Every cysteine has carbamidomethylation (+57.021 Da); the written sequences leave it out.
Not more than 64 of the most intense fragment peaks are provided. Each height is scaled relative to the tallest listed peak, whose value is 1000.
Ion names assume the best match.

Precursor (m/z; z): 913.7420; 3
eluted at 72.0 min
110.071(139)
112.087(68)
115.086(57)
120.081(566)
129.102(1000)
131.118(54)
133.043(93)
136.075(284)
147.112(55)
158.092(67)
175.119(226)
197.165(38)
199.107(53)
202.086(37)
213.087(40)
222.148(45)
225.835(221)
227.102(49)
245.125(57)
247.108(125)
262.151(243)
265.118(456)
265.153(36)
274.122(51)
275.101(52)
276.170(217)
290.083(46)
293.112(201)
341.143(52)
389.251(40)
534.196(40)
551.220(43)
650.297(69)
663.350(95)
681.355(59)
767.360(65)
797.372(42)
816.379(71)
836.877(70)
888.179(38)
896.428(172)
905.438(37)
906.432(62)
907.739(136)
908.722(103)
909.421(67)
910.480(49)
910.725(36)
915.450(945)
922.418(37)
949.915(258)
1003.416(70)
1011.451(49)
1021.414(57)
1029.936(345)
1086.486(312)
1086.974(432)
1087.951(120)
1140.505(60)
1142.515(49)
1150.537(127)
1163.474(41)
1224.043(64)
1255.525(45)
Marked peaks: {"y1 +R": 175.119, "y2 +S": 262.151, "y4 +CE": 551.220, "y5 +V": 650.297, "y6 +F": 797.372, "y7 +V": 896.428, "y8 +D": 1011.451, "y9 +E": 1140.505, "y10 +D": 1255.525, "y13²⁺ +NFR": 836.877, "y15²⁺ +PE": 949.915, "y16²⁺ +C": 1029.936, "y17²⁺ +L": 1086.486, "y18²⁺ +K": 1150.537, "y19²⁺ +F": 1224.043, "y19³⁺": 816.379, "b2 +EY": 293.112, "b5 +FKL": 681.355, "b14²⁺": 922.418, "y1-NH3": 158.092, "y2-NH3": 245.125, "y4-NH3": 534.196, "y16-NH3²⁺": 1021.414, "b2-H2O": 275.101, "b5-H2O": 663.350, "a2": 265.118, "parent-H2O³⁺": 907.739, "int. PE-CO": 199.107, "int. PE": 227.102, "int. LC": 274.122, "int. FK": 276.170, "int. CE": 290.083, "int. PEN": 341.143, "R-NH3 immonium": 112.087, "F immonium": 120.081, "C(cam) immonium": 133.043, "Y immonium": 136.075}
Peptide call: EYFKLCPENFRDEDVFVCESR (firm, 99%)
Modifications: only the fixed ones; Molecular formula: C120H175N31O39S2; Calculated mass: 2738.2105 Da; Error: -2.3 ppm; Bond coverage: 15 of 20; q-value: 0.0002; Protein: Protein polybromo-1 (PBRM1, Q86U86); Organism: Homo sapiens

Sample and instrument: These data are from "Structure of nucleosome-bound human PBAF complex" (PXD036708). Taxonomy: Homo sapiens. Sample details: strain: Expi293F; material: purified recombinant PBAF complex bound to acetylated nucleosome; treatment: DSS cross-linking with ADP-BeF3. Protease: trypsin. Precursors were fragmented using HCD; instrument: Q Exactive.